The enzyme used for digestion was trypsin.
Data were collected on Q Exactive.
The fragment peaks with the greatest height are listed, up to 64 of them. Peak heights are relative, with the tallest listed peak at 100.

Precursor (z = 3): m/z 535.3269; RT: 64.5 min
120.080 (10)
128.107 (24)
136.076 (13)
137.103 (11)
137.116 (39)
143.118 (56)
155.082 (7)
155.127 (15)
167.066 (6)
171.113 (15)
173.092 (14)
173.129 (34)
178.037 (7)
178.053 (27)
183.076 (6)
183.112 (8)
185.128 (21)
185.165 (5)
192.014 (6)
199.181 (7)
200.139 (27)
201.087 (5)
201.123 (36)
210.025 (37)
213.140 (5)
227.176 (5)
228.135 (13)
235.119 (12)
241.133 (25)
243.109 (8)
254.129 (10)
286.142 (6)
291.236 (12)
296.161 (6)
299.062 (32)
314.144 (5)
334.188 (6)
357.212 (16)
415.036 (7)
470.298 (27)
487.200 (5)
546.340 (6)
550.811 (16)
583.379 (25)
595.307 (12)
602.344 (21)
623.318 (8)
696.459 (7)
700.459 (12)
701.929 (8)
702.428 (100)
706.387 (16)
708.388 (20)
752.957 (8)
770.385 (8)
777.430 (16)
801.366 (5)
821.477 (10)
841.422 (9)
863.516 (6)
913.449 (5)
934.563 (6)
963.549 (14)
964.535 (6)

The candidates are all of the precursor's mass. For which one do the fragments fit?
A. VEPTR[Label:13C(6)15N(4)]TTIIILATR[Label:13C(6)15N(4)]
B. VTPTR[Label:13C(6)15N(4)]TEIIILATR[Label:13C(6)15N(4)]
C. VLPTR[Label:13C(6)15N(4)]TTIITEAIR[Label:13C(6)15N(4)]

The answer is B.

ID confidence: 99%
Explained peaks: 173.129 = a2 | 183.112 = b2-H2O | 185.128 = y1 | 201.123 = b2 | 357.212 = y3 | 470.298 = y4 | 583.379 = y5 | 595.307 = internal PTR[Label:13C(6)15N(4)]TE | 696.459 = y6 | 702.428 = y12^2 | 708.388 = internal PTR[Label:13C(6)15N(4)]TEI | 752.957 = y13^2